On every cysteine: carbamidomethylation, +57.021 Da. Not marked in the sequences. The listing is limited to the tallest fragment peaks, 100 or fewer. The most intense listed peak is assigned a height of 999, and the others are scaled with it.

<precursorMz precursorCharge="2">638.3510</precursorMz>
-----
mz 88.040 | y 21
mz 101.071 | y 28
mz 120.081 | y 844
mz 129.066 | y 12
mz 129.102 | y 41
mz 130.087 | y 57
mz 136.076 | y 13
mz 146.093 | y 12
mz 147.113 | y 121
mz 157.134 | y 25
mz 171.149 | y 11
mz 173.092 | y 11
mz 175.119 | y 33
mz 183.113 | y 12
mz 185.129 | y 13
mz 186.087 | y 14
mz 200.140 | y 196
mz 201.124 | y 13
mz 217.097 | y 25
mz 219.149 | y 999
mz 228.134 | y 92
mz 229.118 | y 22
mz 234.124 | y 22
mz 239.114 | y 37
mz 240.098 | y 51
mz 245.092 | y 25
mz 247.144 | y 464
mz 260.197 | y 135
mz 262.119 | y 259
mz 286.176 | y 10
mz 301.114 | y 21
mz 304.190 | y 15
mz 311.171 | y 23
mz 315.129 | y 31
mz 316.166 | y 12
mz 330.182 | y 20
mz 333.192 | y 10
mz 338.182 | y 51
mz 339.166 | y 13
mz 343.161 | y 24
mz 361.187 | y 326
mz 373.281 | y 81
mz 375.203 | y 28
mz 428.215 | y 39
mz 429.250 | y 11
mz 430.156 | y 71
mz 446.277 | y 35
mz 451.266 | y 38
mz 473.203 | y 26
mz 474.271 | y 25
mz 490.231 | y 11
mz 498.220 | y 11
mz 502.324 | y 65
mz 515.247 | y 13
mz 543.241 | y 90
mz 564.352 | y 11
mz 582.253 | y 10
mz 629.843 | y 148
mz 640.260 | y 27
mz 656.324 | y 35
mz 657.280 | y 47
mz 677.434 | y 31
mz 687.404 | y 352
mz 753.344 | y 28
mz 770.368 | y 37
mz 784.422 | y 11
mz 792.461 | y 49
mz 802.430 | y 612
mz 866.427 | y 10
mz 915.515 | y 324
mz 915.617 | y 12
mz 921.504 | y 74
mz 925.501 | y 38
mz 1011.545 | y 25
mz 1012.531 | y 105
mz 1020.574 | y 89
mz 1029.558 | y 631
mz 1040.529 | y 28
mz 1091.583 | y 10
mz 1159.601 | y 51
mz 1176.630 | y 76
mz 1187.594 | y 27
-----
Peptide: VFNLDGQEILK
ID confidence: 0.99
Could also be: none found
PTMs: none
Chemical formula: C58H94N14O18
Mass error: +0.3 ppm
Protein: Uncharacterized WD repeat-containing protein slr1410 (slr1410, P73595)
Protein positions: 248-258
Neutral mass: 1274.687 Da
Residues the ladder does not order: G6-Q7
What each peak is: 88.04 (imm D), 101.07 (imm Q), 120.08 (imm F), 129.10 (y1-H2O), 130.09 (y1-NH3), 147.11 (y1), 186.09 (GQ internal), 200.14 (NL-CO internal), 201.12 (LD-CO internal), 219.15 (a2), 228.13 (NL internal), 229.12 (LD internal), 234.12 (FN-CO internal), 247.14 (b2), 260.20 (y2), 262.12 (FN internal), 301.11 (DGQ internal), 315.13 (GQE internal), 333.19 (a3), 343.16 (NLD internal), 361.19 (b3), 373.28 (y3), 375.20 (FNL internal), 428.22 (GQEI internal), 430.16 (DGQE internal), 446.28 (a4), 474.27 (b4), 490.23 (FNLD internal), 502.32 (y4), 629.84 (precursor-NH3 2+), 687.40 (y6), 784.42 (y7-H2O), 802.43 (y7), 915.52 (y8), 1011.55 (y9-H2O), 1012.53 (y9-NH3), 1029.56 (y9), 1159.60 (y10-NH3), 1176.63 (y10)

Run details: Sample origin: Synechocystis sp. PCC 6803 substr. GT-I. Sample conditions: strain: PCC 6803 substrain GT-I; material: cells; medium: BG-11; setting: turbidostat photobioreactor, artificial day-night light regime, 7% CO2. The digestion used trypsin. The peptide ions were fragmented by HCD; the mass spectrometer was Q Exactive HF.